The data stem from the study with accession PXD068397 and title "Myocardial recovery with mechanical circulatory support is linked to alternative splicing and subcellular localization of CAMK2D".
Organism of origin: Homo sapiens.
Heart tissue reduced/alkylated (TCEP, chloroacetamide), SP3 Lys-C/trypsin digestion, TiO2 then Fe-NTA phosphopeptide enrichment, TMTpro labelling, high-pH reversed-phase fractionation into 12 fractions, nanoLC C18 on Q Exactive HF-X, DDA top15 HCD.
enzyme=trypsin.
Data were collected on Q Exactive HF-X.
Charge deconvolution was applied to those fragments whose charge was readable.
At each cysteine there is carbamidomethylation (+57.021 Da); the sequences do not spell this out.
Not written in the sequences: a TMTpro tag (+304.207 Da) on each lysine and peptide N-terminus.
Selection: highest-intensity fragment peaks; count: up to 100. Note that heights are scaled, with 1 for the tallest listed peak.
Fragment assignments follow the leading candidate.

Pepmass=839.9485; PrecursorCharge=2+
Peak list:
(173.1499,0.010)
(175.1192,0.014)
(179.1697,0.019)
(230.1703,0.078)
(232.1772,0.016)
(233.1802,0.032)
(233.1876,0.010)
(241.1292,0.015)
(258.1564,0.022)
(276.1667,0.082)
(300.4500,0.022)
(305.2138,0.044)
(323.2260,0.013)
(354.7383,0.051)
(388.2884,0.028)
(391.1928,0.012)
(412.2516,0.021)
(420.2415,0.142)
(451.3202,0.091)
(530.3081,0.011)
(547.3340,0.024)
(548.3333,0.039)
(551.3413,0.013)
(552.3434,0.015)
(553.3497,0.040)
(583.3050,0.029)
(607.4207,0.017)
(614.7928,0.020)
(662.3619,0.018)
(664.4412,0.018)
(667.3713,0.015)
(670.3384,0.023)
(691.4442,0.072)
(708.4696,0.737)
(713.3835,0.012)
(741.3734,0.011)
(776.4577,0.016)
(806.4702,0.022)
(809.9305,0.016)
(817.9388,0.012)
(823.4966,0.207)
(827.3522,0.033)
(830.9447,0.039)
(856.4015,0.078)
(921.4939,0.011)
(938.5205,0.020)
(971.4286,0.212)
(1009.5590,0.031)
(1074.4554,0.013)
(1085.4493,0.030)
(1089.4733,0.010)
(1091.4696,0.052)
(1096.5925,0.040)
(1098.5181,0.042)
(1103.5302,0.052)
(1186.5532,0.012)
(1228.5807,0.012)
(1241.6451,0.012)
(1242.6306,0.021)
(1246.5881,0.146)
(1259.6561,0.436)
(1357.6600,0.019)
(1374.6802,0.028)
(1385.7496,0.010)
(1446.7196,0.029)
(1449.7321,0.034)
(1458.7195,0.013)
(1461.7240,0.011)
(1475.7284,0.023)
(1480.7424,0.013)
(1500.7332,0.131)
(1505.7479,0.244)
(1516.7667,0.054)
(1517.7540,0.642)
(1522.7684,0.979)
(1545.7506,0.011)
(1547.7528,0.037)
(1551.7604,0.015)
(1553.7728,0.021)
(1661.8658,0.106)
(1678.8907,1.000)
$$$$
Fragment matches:
ion	m/z
y1+	451.3202
y2+	607.4207
y3+	708.4696
y4+	823.4966
y4++	412.2516
y5+	938.5205
y6+	1009.5590
y7+	1096.5925
y8+	1259.6561
b1+	420.2415
b2+	583.3050
b3+	670.3384
b4+	741.3734
b5+	856.4015
b6+	971.4286
b8+	1228.5807
b8++	614.7928
y3-NH3+	691.4442
y4-NH3+	806.4702
y5-NH3+	921.4939
y8-H2O+	1241.6451
y8-NH3+	1242.6306
a4+	713.3835
prec-H2O++	830.9447
prec+	1678.8907
intact tag	305.2138
Call: DYSADDTRK (99%)
Modified residues: only the fixed ones | Chemical formula: C59[13C]14H117N15[15N]4O25 | Monoisotopic mass: 1677.8819 Da | Mass error: +0.3 ppm | Explained intensity: 49% | Backbone bonds with an ion: 8 of 8